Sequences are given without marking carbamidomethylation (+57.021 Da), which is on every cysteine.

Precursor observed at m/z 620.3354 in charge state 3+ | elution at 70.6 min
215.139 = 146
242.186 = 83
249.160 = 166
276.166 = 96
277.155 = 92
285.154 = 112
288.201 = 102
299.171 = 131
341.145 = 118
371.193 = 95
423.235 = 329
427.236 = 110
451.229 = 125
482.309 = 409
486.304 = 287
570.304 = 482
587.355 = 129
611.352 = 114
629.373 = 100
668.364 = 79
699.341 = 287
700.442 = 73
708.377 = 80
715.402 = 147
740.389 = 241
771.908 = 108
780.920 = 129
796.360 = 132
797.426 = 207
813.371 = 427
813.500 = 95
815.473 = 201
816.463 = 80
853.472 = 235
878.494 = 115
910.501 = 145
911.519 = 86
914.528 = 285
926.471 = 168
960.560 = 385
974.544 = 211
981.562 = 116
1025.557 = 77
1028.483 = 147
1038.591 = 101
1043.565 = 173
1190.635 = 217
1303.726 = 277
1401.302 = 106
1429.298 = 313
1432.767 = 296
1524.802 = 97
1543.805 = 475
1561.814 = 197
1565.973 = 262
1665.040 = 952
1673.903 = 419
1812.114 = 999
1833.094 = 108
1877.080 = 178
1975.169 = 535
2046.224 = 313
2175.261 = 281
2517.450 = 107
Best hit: NALQELFEVDLTPNKK 0.99
Mods: none
Calculated monoisotopic mass: 1857.9836 Da
Precursor error: +0.4 ppm
Explained intensity: 26%
Bond coverage: 11 of 15
Protein: Uncharacterized protein (TRI1, A0A1D8PCC6)
Residues: 34-49
Species: Candida albicans
Measured neutral mass: 1857.984 Da
Residues the ladder does not order: N1-A2, P13-K16
Labelled peaks:
  299.171 b(3)
  371.193 int. LQE
  427.236 b(4)
  486.304 y(4)
  587.355 y(5)
  700.442 y(6)
  708.377 y(12)-NH3++
  771.908 y(13)-H2O++
  780.920 y(13)++
  815.473 y(7)
  914.528 y(8)
  1025.557 y(9)-H2O
  1043.565 y(9)
  1190.635 y(10)
  1303.726 y(11)
  1432.767 y(12)
  1543.805 y(13)-NH3
  1673.903 y(14)

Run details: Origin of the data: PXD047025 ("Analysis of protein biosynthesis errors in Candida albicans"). This sample is of Candida albicans origin. Sample conditions: strain: T0; genotype: wild type; material: cells; medium: YPD; time: exponential phase (OD 1.0-1.5). Protease for the digest: trypsin. The experiment used Q Exactive as its mass spectrometer.